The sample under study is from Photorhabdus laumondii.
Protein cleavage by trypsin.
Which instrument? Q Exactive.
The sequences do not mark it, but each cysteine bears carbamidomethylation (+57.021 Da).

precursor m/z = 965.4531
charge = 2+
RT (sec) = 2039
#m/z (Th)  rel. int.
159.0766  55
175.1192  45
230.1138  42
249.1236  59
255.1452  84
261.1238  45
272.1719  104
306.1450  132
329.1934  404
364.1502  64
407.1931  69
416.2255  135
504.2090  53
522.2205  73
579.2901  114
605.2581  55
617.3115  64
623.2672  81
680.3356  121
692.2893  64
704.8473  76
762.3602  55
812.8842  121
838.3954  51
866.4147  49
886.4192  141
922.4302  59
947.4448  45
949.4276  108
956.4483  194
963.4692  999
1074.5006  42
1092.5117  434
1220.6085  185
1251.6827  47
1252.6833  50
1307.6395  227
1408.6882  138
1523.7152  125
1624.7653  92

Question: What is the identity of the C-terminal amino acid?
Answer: That is arginine (R).

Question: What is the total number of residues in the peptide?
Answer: 17 residues in total.

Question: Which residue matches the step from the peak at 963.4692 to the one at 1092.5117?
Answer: The gap comes to 129.0425. The residue that fits is glutamate (E), residue mass 129.0426.

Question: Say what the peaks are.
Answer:
y1: 175.1192
y2: 272.1719
y4: 416.2255
y5: 579.2901
y6: 680.3356
y7: 866.4147
y8: 963.4692
y9: 1092.5117
y10: 1220.6085
y11: 1307.6395
y12: 1408.6882
y12^2: 704.8473
y13: 1523.7152
y13^2: 762.3602
y14: 1624.7653
y14^2: 812.8842
y15^2: 886.4192
b2: 159.0766
b3: 306.1450
b4: 407.1931
b5: 522.2205
b6: 623.2672
b8: 838.3954
y2-17: 255.1452
y9-18: 1074.5006
b5-18: 504.2090
b6-18: 605.2581
b7-18: 692.2893
b9-18: 949.4276
prec-18^2: 956.4483
int. FT: 249.1236
int. FTD: 364.1502

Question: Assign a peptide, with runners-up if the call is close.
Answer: SAFTDTSKEPWTYGSPR, high